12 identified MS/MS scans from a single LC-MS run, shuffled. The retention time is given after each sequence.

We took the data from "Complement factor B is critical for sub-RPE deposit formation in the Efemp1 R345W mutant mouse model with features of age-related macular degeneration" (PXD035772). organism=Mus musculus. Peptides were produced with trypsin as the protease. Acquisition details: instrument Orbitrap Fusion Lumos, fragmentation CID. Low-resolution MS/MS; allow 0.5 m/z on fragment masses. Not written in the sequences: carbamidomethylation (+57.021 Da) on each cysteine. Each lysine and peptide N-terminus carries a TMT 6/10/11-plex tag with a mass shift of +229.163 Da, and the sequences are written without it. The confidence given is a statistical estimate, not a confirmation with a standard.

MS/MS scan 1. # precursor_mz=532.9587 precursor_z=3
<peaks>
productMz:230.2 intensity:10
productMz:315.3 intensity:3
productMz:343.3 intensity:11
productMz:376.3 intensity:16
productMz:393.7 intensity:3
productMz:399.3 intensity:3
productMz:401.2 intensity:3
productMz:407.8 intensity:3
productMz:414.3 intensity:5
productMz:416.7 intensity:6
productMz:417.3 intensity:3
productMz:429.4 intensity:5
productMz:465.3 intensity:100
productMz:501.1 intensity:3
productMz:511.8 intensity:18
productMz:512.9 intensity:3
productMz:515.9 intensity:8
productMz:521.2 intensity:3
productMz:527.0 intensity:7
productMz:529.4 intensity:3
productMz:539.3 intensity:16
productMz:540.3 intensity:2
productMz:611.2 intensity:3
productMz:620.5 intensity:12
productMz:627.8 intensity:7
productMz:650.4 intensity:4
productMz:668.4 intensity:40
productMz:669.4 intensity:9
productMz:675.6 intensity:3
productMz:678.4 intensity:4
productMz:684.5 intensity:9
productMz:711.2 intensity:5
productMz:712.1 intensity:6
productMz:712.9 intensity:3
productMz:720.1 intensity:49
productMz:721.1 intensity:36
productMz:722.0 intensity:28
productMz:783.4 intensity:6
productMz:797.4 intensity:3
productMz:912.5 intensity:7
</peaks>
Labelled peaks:
376.3 → y1 +K
539.3 → y2 +Y
668.4 → y3 +E
783.4 → y4 +D
912.5 → y5 +E
627.8 → y8++ +ADR
343.3 → b1 +I
414.3 → b2 +A
529.4 → b3 +D
407.8 → b5++ +RE
465.3 → b6++ +D
611.2 → b8++ +EY
650.4 → y3-H2O
797.4 → b5-NH3
315.3 → a1
540.3 → y2 13C
669.4 → y3 13C
Best candidate: IADREDEYK
How sure: secure
Elution time: 50.0 minutes

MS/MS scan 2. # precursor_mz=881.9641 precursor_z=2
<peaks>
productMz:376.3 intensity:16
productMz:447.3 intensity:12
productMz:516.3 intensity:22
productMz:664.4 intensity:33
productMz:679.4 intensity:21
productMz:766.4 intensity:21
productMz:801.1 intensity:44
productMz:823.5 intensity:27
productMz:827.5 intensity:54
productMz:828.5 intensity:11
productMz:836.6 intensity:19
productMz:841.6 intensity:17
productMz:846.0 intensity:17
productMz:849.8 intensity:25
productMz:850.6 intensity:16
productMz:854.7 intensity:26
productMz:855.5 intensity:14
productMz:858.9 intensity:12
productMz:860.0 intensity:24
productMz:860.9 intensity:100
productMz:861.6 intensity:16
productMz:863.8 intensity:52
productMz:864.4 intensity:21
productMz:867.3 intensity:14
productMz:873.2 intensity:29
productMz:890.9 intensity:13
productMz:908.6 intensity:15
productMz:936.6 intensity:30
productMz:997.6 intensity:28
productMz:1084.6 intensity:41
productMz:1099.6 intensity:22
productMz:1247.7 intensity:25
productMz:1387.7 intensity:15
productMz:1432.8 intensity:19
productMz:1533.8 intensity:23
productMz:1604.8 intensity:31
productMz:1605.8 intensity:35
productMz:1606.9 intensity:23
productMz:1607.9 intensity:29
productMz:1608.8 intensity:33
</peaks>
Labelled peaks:
376.3 → y1 +K
447.3 → y2 +A
664.4 → y4 +GC
827.5 → y5 +Y
997.6 → y7 +GI
1084.6 → y8 +S
1247.7 → y9 +Y
1432.8 → y11 +GQ
516.3 → b3 +TGQ
679.4 → b4 +Y
766.4 → b5 +S
823.5 → b6 +G
936.6 → b7 +I
1099.6 → b8 +Y
1387.7 → b11 +GCA
908.6 → a7
873.2 → p-H2O++
828.5 → y5 13C
Best candidate: TGQYSGIYGCAK
How sure: secure
Elution time: 86.2 minutes

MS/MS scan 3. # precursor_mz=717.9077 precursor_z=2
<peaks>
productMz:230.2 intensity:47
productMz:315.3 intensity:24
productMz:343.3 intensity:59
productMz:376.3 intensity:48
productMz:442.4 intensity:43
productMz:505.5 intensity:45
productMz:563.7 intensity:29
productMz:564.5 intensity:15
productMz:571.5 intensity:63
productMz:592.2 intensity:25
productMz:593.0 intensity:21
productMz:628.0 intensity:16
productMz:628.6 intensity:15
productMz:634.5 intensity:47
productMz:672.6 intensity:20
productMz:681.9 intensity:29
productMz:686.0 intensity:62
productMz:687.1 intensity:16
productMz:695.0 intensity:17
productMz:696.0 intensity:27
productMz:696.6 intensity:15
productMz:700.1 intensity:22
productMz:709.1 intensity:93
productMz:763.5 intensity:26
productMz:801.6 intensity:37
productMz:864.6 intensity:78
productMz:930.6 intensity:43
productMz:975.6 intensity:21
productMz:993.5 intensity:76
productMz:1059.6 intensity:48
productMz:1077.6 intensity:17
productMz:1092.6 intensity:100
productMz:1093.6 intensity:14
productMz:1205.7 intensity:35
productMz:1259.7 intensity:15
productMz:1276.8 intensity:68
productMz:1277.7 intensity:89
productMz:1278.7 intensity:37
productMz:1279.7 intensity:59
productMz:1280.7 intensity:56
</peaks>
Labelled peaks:
376.3 → y1 +K
505.5 → y2 +E
634.5 → y3 +E
763.5 → y4 +E
864.6 → y5 +T
993.5 → y6 +E
1092.6 → y7 +V
343.3 → b1 +L
442.4 → b2 +V
571.5 → b3 +E
672.6 → b4 +T
801.6 → b5 +E
930.6 → b6 +E
1059.6 → b7 +E
975.6 → y6-H2O
315.3 → a1
709.1 → p-H2O++
1093.6 → y7 13C
Best candidate: LVETEEEK
How sure: secure
Elution time: 74.9 minutes

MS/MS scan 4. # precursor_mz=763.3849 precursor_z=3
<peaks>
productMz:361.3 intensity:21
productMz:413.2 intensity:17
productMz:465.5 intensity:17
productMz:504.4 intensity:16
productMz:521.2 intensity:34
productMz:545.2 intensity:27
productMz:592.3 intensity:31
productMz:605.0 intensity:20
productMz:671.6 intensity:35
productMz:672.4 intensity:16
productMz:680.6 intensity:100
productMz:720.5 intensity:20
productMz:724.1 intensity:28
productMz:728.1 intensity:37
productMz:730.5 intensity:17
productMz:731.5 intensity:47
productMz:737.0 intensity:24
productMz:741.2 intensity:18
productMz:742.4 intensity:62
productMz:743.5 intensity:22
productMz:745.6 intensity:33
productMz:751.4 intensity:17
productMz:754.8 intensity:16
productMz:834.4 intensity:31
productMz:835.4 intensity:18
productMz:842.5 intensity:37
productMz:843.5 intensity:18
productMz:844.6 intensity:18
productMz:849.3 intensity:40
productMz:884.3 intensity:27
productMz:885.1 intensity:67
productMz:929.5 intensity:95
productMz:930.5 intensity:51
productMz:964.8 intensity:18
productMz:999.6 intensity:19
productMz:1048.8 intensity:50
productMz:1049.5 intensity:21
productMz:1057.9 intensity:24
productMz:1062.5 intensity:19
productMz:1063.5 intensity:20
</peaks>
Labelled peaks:
361.3 → y3 +SVR
521.2 → y4 +C
592.3 → y5 +A
720.5 → y6 +Q
834.4 → y7 +N
1062.5 → y9 +DL
680.6 → y12++ +PSL
724.1 → y13++ +S
545.2 → b3 +SVE
842.5 → b6 +PEA
929.5 → b7 +S
671.6 → b11++
728.1 → b12++ +L
849.3 → b14++ +NQ
884.3 → b15++ +A
964.8 → b16++ +C
1057.9 → b18++ +SV
605.0 → b10-H2O++
1048.8 → b18-H2O++
465.5 → b7++ or y8-H2O++
835.4 → y7 13C
843.5 → b6 13C
930.5 → b7 13C
Best candidate: SVEPEASPSLDLNQACSVR
How sure: secure
Elution time: 122.3 minutes

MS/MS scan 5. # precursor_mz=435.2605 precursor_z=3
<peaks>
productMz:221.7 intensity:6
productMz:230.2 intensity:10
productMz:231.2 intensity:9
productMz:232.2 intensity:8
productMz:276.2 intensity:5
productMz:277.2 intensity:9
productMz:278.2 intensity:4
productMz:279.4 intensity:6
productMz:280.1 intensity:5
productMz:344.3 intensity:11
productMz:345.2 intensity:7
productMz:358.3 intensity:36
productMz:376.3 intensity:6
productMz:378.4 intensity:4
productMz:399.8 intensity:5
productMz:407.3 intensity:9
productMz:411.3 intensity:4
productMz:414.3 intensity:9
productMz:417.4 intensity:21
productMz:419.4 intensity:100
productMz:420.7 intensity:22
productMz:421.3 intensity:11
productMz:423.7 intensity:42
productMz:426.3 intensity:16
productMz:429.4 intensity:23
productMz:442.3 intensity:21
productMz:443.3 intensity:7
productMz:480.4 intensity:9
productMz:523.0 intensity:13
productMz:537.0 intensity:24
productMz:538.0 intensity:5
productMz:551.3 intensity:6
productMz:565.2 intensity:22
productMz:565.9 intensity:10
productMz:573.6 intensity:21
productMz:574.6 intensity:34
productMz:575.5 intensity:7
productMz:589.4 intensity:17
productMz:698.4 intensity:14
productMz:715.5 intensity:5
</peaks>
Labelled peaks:
442.3 → y4
221.7 → y4++
589.4 → y5 +F
715.5 → b4
358.3 → b4++
480.4 → b6++ +FP
537.0 → b7++ +L
565.2 → b8++ +G
429.4 → p-H2O+++
443.3 → y4 13C
Best candidate: VRTEFPLGR
How sure: secure
Elution time: 84.7 minutes

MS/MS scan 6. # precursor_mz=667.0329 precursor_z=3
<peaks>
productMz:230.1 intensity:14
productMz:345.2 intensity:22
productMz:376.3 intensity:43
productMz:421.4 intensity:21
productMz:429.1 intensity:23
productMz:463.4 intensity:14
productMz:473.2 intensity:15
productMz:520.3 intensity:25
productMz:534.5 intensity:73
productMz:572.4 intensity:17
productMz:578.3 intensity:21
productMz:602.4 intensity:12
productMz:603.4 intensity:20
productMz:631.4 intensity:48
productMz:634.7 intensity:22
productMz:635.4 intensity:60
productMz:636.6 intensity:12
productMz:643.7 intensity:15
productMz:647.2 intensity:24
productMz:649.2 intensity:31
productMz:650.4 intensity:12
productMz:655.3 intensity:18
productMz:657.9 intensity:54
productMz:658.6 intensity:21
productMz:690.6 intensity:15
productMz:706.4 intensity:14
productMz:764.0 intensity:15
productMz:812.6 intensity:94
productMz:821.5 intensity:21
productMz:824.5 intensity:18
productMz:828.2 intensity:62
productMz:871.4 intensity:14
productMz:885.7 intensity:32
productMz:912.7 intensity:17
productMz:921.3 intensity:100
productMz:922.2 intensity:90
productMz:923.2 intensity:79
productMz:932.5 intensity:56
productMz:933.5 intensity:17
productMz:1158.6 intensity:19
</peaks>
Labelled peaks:
376.3 → y1 +K
578.3 → y3 +SD
706.4 → y4 +Q
932.5 → y6 +PE
1158.6 → y8 +PE
657.9 → y9++ +R
764.0 → y11++ +VL
828.2 → y12++ +Q
345.2 → b1 +D
473.2 → b2 +Q
572.4 → b3 +V
421.4 → b5++ +LR
534.5 → b7++ +PE
647.2 → b9++ +PE
812.6 → b12++ +QSD
824.5 → b5-NH3
933.5 → y6 13C
Best candidate: DQVLRPEPEQSDK
How sure: secure
Elution time: 58.6 minutes

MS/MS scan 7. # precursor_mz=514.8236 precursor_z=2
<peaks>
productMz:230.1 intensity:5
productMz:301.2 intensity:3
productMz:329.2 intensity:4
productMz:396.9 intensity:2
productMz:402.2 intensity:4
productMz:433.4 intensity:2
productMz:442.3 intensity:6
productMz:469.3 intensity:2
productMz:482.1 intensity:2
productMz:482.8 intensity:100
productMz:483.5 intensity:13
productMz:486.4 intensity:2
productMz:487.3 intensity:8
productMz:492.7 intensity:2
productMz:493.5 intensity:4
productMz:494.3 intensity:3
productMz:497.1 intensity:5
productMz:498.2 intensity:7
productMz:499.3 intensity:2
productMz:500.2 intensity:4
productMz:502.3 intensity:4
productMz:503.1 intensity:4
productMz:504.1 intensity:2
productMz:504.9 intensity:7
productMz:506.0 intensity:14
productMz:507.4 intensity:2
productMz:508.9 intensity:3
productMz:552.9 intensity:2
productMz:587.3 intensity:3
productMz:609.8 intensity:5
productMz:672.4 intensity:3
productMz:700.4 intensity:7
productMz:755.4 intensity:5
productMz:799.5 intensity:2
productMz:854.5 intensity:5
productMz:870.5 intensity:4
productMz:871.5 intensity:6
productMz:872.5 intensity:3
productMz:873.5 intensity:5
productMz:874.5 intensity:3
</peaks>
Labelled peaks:
402.2 → y3 +QVR
587.3 → y5 +AN
700.4 → y6 +L
329.2 → b1 +V
442.3 → b2 +L
755.4 → b5 +ANQ
854.5 → b6 +V
498.2 → y4-H2O
301.2 → a1
506.0 → p-H2O++
Best candidate: VLANQVR
How sure: secure
Elution time: 46.6 minutes

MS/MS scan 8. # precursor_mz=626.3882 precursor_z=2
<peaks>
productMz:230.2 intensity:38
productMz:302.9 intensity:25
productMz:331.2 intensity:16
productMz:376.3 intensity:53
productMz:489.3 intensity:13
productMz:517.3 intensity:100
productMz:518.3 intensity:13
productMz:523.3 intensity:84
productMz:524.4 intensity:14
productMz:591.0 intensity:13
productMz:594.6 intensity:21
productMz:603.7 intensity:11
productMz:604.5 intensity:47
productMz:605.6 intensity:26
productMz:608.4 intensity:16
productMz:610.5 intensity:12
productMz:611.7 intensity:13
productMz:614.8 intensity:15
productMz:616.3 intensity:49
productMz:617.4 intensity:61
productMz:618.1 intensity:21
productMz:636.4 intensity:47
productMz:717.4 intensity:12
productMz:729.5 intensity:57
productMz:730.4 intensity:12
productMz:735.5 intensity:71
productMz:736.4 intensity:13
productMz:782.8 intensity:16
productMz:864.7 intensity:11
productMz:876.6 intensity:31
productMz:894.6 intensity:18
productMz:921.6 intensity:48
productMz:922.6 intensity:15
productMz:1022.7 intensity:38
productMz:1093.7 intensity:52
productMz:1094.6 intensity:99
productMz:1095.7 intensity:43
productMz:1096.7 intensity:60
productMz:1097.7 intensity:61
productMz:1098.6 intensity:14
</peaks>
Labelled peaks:
376.3 → y1 +K
523.3 → y2 +F
636.4 → y3 +I
735.5 → y4 +V
864.7 → y5 +E
921.6 → y6 +G
331.2 → b1 +T
517.3 → b3 +GE
616.3 → b4 +V
729.5 → b5 +I
876.6 → b6 +F
489.3 → a3
617.4 → p-H2O++
518.3 → b3 13C
524.4 → y2 13C
730.4 → b5 13C
736.4 → y4 13C
922.6 → y6 13C
Best candidate: TGEVIFK
How sure: secure
Elution time: 112.7 minutes

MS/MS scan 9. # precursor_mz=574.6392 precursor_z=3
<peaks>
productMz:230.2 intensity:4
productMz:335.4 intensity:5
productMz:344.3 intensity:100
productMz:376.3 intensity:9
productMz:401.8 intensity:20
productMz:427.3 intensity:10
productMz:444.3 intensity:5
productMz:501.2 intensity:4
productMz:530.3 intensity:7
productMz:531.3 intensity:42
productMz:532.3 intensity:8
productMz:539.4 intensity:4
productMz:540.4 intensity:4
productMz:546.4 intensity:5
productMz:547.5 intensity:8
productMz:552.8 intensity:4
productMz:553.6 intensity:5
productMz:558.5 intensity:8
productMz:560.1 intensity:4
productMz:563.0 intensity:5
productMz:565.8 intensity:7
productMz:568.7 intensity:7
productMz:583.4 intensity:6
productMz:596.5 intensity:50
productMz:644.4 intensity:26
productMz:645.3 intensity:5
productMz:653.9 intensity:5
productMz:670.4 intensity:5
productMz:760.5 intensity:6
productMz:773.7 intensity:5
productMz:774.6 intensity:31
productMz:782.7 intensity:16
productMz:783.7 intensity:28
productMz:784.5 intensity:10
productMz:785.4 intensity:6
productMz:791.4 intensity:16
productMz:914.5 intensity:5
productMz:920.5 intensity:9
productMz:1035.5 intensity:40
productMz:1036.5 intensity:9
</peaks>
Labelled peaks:
444.3 → y3 +IRR
344.3 → y6++ +SGV
401.8 → y7++ +D
596.5 → y10++ +LFE
653.9 → y11++ +D
531.3 → b3 +GED
644.4 → b4 +L
791.4 → b5 +F
920.5 → b6 +E
1035.5 → b7 +D
774.6 → b12++
427.3 → y3-NH3
583.4 → y5-NH3
670.4 → y6-NH3
335.4 → y6-H2O++
914.5 → y8-NH3
552.8 → b8-H2O++
532.3 → b3 13C
645.3 → b4 13C
1036.5 → b7 13C
Best candidate: GEDLFEDSGVIRR
How sure: secure
Elution time: 113.4 minutes

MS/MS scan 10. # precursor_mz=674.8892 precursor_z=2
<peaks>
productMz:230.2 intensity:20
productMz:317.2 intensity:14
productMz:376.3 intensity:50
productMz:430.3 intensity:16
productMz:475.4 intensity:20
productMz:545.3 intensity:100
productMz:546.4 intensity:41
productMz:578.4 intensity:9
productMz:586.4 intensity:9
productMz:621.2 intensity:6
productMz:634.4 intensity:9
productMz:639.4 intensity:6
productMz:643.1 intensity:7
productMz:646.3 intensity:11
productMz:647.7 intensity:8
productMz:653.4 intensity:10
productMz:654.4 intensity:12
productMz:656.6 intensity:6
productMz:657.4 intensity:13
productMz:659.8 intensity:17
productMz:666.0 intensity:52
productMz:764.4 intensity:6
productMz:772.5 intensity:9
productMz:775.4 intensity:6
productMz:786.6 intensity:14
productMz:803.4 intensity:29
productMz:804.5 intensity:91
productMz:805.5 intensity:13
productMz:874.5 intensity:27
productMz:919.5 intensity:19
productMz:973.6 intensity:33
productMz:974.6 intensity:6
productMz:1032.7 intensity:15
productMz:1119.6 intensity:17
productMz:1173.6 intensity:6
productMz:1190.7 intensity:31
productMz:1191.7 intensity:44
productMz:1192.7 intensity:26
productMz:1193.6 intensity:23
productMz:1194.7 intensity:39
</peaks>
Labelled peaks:
376.3 → y1 +K
475.4 → y2 +V
804.5 → y5 +EEA
919.5 → y6 +D
1032.7 → y7 +L
317.2 → b1 +S
430.3 → b2 +L
545.3 → b3 +D
803.4 → b5 +EE
874.5 → b6 +A
973.6 → b7 +V
657.4 → y4-H2O
786.6 → y5-H2O
646.3 → a4
775.4 → a5
666.0 → p-H2O++
805.5 → y5 13C
974.6 → b7 13C
Best candidate: SLDEEAVK
How sure: secure
Elution time: 74.3 minutes

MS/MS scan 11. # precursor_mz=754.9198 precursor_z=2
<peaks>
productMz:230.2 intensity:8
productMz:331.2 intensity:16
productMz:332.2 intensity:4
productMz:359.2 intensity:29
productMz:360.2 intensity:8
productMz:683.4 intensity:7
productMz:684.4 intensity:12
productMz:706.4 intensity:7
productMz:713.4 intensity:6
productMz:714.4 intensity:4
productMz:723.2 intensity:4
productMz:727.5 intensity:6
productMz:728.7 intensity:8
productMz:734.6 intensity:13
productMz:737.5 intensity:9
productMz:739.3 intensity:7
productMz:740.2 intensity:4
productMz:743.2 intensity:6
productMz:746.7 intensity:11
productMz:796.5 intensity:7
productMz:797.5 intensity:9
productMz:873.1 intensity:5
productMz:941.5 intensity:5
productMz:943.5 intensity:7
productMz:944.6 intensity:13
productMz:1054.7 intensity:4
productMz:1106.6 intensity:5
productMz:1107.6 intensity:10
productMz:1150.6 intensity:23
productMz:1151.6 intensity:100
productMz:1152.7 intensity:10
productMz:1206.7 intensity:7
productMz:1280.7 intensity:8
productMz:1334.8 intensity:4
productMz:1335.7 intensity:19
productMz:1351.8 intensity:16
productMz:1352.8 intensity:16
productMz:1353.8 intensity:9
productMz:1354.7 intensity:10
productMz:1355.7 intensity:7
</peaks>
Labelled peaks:
713.4 → y5
1150.6 → y9
359.2 → b1 +E
683.4 → b4 +PLN
796.5 → b5 +L
943.5 → b6 +F
1106.6 → b7 +Y
1334.8 → b9 +VE
331.2 → a1
360.2 → b1 13C
Best candidate: EPLNLFYVER
How sure: secure
Elution time: 177.8 minutes

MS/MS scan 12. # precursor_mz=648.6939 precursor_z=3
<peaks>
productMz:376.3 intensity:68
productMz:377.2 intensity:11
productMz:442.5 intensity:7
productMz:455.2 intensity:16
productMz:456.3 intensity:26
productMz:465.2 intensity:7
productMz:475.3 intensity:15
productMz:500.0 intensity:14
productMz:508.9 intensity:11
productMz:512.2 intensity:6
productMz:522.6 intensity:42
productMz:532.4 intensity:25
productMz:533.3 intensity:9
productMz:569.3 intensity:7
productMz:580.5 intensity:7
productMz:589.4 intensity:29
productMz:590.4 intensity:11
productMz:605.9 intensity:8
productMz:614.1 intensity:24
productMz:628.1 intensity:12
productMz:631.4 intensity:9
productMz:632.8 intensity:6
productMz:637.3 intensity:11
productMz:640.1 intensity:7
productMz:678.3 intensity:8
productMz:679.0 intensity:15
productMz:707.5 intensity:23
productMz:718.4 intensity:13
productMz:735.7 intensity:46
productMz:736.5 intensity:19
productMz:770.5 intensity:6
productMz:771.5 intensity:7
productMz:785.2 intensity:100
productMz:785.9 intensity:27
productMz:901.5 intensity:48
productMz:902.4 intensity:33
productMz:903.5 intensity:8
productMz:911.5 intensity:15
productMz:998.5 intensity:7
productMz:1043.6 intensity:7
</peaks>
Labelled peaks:
376.3 → y1 +K
475.3 → y2 +V
532.4 → y3 +G
589.4 → y4 +G
718.4 → y5 +E
1043.6 → y8 +PEV
522.6 → y8++
901.5 → b7
998.5 → b8 +P
500.0 → b8++
678.3 → b11++ +EVE
735.7 → b13++ +GG
785.2 → b14++ +V
770.5 → b6-H2O
614.1 → b10++ or y10-NH3++
377.2 → y1 13C
533.3 → y3 13C
590.4 → y4 13C
902.4 → b7 13C
Best candidate: ADVDASLPEVEGGVK
How sure: secure
Elution time: 137.4 minutes